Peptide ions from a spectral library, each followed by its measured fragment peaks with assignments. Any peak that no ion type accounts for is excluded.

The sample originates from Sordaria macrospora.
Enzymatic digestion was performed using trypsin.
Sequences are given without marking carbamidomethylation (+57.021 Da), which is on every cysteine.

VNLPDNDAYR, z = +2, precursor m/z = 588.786
86.097 10 imm(L/I)
136.076 2 imm(Y)
175.119 6 y(1)
185.092 1 internal PD-CO
186.124 5 a(2)
197.092 13 b(2)-NH3
200.139 6 internal NL-CO
213.087 2 internal PD
214.119 94 b(2)
228.134 2 internal NL
309.192 1 b(3)-H2O
310.176 1 b(3)-NH3
327.202 7 b(3)
338.181 2 y(2)
409.220 12 y(3)
425.688 23 y(7)++
442.157 2 internal PDND
482.231 4 y(8)++
513.195 1 internal PDNDA
524.246 3 y(4)
621.263 2 y(5)-NH3
638.290 22 y(5)
753.317 15 y(6)
832.363 3 y(7)-H2O
833.342 4 y(7)-NH3
850.370 100 y(7)
963.457 11 y(8)
1060.467 1 y(9)-NH3
Conf.: 0.99

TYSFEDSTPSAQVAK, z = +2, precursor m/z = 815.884
129.102 9 y(1)-H2O
136.076 13 imm(Y)
147.113 7 y(1)
207.113 21 internal SF-CO
218.149 12 y(2)
235.107 16 internal SF
237.123 97 a(2)
249.124 5 internal FE-CO
265.118 35 b(2)
277.118 4 internal FE
317.219 5 y(3)
334.140 24 b(3)-H2O
352.151 17 b(3)
364.151 5 internal SFE
384.188 13 internal PSAQ
392.147 5 internal FED
445.278 7 y(4)
479.179 7 internal SFED
481.211 7 b(4)-H2O
483.257 10 internal PSAQV
516.315 6 y(5)
683.834 5 y(13)++
700.398 100 y(7)
801.446 24 y(8)
806.885 9 precursor-H2O++
888.480 35 y(9)
1003.505 59 y(10)
1114.535 8 y(11)-H2O
1132.550 46 y(11)
1279.612 22 y(12)
1366.648 49 y(13)
Conf.: 0.99